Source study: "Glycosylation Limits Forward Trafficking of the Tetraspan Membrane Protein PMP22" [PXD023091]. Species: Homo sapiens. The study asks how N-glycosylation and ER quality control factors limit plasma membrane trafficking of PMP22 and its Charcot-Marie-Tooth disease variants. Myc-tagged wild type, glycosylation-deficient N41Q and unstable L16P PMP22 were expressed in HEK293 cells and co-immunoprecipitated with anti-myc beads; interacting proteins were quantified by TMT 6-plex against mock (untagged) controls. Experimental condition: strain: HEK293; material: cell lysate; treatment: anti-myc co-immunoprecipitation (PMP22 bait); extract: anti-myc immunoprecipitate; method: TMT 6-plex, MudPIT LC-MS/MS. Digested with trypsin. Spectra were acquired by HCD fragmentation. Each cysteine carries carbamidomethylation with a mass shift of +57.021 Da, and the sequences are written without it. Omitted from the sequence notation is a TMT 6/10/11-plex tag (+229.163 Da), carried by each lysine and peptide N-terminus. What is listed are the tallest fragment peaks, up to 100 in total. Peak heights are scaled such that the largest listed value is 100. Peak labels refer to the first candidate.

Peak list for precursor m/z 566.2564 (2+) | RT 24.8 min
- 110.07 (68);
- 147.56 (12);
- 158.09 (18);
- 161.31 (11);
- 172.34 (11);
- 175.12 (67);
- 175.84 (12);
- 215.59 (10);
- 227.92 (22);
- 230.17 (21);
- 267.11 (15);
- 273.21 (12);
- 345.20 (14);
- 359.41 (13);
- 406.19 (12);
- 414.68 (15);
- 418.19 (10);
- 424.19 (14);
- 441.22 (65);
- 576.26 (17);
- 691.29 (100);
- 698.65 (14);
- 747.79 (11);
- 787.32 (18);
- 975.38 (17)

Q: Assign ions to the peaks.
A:
691.29 b4+
110.07 H immonium
175.12 y1+
441.22 y3+
230.17 tag ion
787.32 y6+
158.09 y1-NH3+
576.26 b3+
414.68 b5++
267.11 int HE
424.19 y3-NH3+
345.20 b1+

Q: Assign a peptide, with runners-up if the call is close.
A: DCADHER
Confidence: fairly high, 95%

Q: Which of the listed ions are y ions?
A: y1, y3 and y6.

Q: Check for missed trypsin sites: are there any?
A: It has none.

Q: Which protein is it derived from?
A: Small COPII coat GTPase SAR1B (SAR1B, Q9Y6B6), residues 101 to 107.